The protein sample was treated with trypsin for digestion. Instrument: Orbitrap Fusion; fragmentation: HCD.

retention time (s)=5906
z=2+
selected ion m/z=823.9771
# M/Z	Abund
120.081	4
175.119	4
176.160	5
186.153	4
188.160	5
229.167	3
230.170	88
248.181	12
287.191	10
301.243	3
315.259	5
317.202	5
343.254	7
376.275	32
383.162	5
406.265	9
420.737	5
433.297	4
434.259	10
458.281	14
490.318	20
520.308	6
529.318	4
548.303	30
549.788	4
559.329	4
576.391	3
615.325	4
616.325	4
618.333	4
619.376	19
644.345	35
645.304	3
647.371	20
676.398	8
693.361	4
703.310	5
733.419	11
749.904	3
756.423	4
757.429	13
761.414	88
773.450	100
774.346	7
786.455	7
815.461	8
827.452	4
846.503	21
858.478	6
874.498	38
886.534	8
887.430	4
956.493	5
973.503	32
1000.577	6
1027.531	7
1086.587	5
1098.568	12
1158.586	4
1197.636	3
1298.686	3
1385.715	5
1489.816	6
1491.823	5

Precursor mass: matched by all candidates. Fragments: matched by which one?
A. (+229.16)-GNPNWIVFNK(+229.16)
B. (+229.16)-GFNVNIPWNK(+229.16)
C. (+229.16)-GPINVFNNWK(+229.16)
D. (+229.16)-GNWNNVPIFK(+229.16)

It's B: (+229.16)-GFNVNIPWNK(+229.16).

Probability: 99%
Peak labels: 120.08 (imm. F), 230.17 (whole tag), 287.19 (b_1), 376.28 (y_1), 406.27 (a_2), 434.26 (b_2), 490.32 (y_2), 520.31 (a_3), 548.30 (b_3), 619.38 (a_4), 647.37 (b_4), 676.40 (y_3), 733.42 (a_5), 756.42 (y_4-NH3), 761.41 (b_5), 773.45 (y_4), 815.46 (precursor-NH3 2+), 846.50 (a_6), 874.50 (b_6), 886.53 (y_5), 1000.58 (y_6)